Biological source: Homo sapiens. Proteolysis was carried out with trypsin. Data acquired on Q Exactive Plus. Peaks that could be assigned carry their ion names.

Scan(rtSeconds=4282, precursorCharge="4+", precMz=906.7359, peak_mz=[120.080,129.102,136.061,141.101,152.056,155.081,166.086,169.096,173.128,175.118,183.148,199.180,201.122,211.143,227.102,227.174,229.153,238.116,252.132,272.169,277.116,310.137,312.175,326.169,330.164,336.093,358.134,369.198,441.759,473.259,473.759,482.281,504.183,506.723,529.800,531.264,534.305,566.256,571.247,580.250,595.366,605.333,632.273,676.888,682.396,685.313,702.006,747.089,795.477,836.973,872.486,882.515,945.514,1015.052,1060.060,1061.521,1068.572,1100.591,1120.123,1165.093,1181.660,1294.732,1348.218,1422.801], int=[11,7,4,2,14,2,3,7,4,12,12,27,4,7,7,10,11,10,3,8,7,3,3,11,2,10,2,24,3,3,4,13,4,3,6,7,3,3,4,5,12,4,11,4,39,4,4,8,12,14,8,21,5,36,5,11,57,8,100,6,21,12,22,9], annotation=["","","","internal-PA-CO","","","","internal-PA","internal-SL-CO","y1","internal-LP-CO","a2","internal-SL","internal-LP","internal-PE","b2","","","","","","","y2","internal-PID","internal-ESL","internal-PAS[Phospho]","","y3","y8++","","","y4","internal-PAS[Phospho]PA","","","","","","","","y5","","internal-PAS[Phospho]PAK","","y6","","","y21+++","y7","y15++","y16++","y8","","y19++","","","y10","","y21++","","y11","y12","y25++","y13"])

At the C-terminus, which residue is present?
Residue: arginine (R).

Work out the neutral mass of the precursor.
Multiplying (m/z − 1.00728) by 4 gives a neutral mass of 3622.914 Da.

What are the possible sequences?
1) LLPAS[Phospho]PAKAPETEPIDVAAHLQLLGESLSLIGHR | 98%

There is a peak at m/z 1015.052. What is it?
m/z 1015.052 is due to y19++, that is, the last 19 residues (DVAAHLQLLGESLSLIGHR), charge 2+.

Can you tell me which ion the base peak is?
Assignment for m/z 1120.123: y21++, i.e. the last 21 residues (PIDVAAHLQLLGESLSLIGHR), charge 2+.